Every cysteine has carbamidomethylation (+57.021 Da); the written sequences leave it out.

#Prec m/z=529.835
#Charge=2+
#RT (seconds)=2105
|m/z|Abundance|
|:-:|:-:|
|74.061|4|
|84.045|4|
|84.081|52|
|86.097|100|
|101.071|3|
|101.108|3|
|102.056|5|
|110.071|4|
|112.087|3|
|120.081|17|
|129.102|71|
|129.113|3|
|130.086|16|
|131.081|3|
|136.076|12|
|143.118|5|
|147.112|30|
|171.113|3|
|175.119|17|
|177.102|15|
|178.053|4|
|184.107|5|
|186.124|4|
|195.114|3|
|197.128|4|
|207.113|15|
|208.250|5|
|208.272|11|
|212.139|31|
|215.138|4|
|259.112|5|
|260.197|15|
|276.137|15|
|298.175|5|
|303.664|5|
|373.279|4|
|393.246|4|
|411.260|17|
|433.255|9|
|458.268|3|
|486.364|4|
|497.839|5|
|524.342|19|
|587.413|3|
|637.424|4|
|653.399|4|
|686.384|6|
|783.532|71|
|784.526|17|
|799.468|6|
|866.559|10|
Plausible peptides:
1. KM(+15.99)PVTILLK (confident, 99%)
Modified residues: oxidation on M2; Calculated mass: 1057.6569 Da; Explained intensity: 72%; Bond coverage: 6 of 8; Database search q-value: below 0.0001; Order not shown by the fragments: K1-M2, P3-V4
Peaks accounted for:
immonium T: 74.06
immonium K-NH3: 84.08
immonium L/I: 86.10
a1: 101.11
y1-H2O: 129.10
y1-NH3: 130.09
y1: 147.11
internal PV: 197.13
b2-CH4SO: 212.14
internal TI: 215.14
b2-NH3: 259.11
y2: 260.20
b2: 276.14
internal PVT: 298.18
y3: 373.28
internal PVTI: 411.26
y4: 486.36
precursor-CH4SO²⁺: 497.84
internal PVTIL: 524.34
y5: 587.41
internal PVTILL: 637.42
b6: 686.38
y7: 783.53
b7: 799.47

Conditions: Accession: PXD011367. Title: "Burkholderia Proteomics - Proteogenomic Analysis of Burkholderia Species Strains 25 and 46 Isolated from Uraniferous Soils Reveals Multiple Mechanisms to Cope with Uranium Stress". Sample origin: Burkholderia sp. H5.7(2011). Recorded for this sample: strain: SRS-46; genome: SAMN08567954; material: cells; treatment: uranyl nitrate; dose: 1000 µM uranium; time: 1 day; medium: 4 M medium with 0.04% yeast extract. Cleavage enzyme: trypsin. The spectra were recorded on Q Exactive.